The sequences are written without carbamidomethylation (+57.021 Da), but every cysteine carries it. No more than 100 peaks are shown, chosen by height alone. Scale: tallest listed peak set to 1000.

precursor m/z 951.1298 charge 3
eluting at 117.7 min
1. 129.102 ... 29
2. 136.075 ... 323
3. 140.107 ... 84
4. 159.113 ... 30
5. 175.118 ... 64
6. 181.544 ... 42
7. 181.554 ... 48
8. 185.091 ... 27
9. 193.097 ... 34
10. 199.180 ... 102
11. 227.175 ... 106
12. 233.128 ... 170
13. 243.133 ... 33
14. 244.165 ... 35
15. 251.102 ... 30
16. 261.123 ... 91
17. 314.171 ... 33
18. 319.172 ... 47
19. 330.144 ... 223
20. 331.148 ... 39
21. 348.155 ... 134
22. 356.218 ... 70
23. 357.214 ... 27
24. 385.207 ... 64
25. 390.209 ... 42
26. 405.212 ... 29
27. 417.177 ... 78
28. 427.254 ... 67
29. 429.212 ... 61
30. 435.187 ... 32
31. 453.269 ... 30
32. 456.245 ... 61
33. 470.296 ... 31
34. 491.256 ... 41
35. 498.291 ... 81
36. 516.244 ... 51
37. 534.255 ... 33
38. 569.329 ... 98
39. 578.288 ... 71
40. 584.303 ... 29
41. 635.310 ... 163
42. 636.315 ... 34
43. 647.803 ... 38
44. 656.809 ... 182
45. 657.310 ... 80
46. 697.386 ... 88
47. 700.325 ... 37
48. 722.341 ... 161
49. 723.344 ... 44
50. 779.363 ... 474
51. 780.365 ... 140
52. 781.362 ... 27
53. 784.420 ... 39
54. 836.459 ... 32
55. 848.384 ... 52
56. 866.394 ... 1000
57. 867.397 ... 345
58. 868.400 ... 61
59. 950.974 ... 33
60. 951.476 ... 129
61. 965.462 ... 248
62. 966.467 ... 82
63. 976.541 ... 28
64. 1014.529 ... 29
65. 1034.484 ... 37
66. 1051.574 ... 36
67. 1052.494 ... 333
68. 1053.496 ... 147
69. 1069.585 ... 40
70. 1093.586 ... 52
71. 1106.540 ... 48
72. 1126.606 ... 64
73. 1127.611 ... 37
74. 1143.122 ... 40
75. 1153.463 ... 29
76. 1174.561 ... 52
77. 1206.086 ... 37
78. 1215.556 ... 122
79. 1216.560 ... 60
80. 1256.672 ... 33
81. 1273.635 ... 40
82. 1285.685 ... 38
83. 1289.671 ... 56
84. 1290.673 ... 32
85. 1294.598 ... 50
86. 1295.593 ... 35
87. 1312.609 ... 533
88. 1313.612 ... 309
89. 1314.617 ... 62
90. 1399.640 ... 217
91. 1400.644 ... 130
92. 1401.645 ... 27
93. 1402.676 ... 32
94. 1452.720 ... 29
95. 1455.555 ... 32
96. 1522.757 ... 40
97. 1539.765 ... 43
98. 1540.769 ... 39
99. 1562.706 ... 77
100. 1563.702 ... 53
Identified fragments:
* 136.075 = imm Y
* 175.118 = y1
* 185.091 = SP internal
* 199.180 = a2
* 227.175 = b2
* 233.128 = PY-CO internal
* 243.133 = LE internal
* 251.102 = YS internal
* 261.123 = PY internal
* 314.171 = LEA internal
* 319.172 = y3
* 330.144 = YSP-H2O internal
* 331.148 = YSP-H2O internal isotope
* 348.155 = YSP internal
* 356.218 = b3
* 385.207 = LEAA internal
* 390.209 = y4
* 405.212 = K[Propionyl]GY internal
* 427.254 = b4
* 435.187 = SPYS internal
* 470.296 = a5
* 491.256 = y5
* 498.291 = b5
* 534.255 = PYSVS internal
* 569.329 = b6
* 578.288 = y6
* 635.310 = y7
* 636.315 = y7 isotope
* 647.803 = y14-H2O 2+
* 656.809 = y14 2+
* 657.310 = y14 2+ isotope
* 697.386 = b7
* 700.325 = y15 2+
* 722.341 = y8
* 723.344 = y8 isotope
* 779.363 = y9
* 780.365 = y9 isotope
* 781.362 = y9 2nd isotope
* 784.420 = b8
* 848.384 = y10-H2O
* 866.394 = y10
* 867.397 = y10 isotope
* 868.400 = y10 2nd isotope
* 965.462 = y11
* 966.467 = y11 isotope
* 1034.484 = y20 2+
* 1051.574 = b10-H2O
* 1052.494 = y12
* 1053.496 = y12 isotope
* 1069.585 = b10
* 1126.606 = b11
* 1127.611 = b11 isotope
* 1215.556 = y13
* 1216.560 = y13 isotope
* 1289.671 = b12
* 1290.673 = b12 isotope
* 1294.598 = y14-H2O
* 1295.593 = y14-H2O isotope
* 1312.609 = y14
* 1313.612 = y14 isotope
* 1314.617 = y14 2nd isotope
* 1399.640 = y15
* 1400.644 = y15 isotope
* 1401.645 = y15 2nd isotope
* 1539.765 = b14
* 1540.769 = b14 isotope
* 1562.706 = y16
* 1563.702 = y16 isotope
What it could be:
1) LLEAAAQSTK[Propionyl]GYYSPYSVSGSGSTAGSR 90%
Elemental formula: C123H191N33O45; Cleavages seen: 24 of 27; Protein: Plectin (PLEC, Q15149); Location: 4600-4627

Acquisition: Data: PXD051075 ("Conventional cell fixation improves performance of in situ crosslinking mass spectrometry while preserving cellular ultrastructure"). Organisms in this study: Escherichia coli and Homo sapiens. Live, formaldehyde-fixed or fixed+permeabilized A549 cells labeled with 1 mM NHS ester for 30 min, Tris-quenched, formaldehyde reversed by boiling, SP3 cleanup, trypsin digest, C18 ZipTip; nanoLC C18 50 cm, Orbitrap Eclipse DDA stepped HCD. Experimental condition: strain: A549; material: cells; treatment: 4% formaldehyde fixation; dose: 1 mM labeling reagent; time: 30 min labeling; medium: Ham's F-12K with 10% FBS. The digestion used trypsin. Setup: Orbitrap Eclipse, HCD.